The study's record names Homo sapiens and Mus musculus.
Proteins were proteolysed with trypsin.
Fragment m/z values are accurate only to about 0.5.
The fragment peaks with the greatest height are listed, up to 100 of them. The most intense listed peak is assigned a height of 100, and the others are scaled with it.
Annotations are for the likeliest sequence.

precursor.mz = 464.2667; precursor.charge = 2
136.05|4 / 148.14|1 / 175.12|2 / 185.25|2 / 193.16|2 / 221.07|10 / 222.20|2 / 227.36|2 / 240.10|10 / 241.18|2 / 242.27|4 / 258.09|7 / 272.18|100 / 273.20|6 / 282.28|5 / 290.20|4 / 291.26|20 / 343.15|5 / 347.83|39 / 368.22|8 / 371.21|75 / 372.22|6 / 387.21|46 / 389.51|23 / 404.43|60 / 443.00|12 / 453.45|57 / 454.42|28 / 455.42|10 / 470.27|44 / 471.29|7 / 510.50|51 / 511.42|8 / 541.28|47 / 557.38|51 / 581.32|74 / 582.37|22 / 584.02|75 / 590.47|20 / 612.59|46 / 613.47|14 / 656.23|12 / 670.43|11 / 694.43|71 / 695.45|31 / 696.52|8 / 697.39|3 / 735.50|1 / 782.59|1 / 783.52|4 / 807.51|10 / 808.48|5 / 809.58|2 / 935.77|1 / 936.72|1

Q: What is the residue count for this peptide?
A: The peptide is 8 residues long.

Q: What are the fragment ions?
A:
y1 +R 175.12
y2 +P 272.18
y3 +D 387.21
y5 +VA 557.38
y6 +L 670.43
y7 +L 783.52
b2 +(+43.01)-TL 258.09
b3 +L 371.21
b4 +V 470.27
b5 +A 541.28
b6 +D 656.23
b2-H2O 240.10
a3 343.15
b3 iso1 372.22
b4 iso1 471.29

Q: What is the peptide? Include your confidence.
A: (+43.01)-TLLVADPR - strong, 90%

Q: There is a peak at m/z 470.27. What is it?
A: Ion: b4. m/z: 470.27. Corresponds to the first 4 residues (TLLV), charge 1+.